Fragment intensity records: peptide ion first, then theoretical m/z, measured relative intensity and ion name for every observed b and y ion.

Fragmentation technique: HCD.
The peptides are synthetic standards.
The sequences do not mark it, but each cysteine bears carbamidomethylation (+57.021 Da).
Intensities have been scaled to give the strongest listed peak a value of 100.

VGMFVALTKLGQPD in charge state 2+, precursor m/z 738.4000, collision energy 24
(134.04;3) y1
(157.10;1) b2
(231.10;100) y2
(288.14;13) b3
(359.16;2) y3
(435.21;25) b4
(529.26;2) y5
(534.27;18) b5
(605.31;12) b6
(623.35;3) b12^2
(657.36;18) y6
(671.88;3) b13^2
(718.40;10) b7
(758.40;29) y7
(819.44;5) b8
(871.49;24) y8
(942.53;49) y9
(947.54;4) b9
(1041.59;15) y10
(1060.62;7) b10
(1117.64;3) b11
(1188.66;6) y11
(1245.70;37) b12

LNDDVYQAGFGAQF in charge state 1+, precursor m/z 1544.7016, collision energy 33
(228.13;21) b2
(294.14;56) y2
(343.16;32) b3
(365.18;11) y3
(458.19;100) b4
(557.26;50) b5
(697.33;18) y7
(720.32;21) b6
(848.38;15) b7
(919.42;16) b8
(1251.56;6) b12

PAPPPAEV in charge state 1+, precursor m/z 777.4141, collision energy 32
(169.10;6) b2
(247.13;1) y2
(266.15;3) b3
(363.20;7) b4
(415.22;10) y4
(512.27;49) y5
(609.32;100) y6
(680.36;2) y7

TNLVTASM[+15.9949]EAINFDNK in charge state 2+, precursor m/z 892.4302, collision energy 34
(147.11;2) y1
(216.10;100) b2
(261.16;14) y2
(329.18;51) b3
(376.18;9) y3
(428.25;5) b4
(523.25;11) y4
(529.30;1) b5
(637.29;27) y5
(750.38;10) y6
(821.42;8) y7
(950.46;5) y8
(1034.48;2) b10
(1097.49;2) y9
(1184.53;6) y10
(1255.56;3) y11
(1356.61;8) y12
(1455.68;2) y13

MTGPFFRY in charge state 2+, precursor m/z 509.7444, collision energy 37
(182.08;23) y1
(233.10;12) b2
(338.18;8) y2
(365.19;25) y5^2
(485.25;27) y3
(632.32;51) y4
(729.37;35) y5
(786.39;100) y6
(887.44;60) y7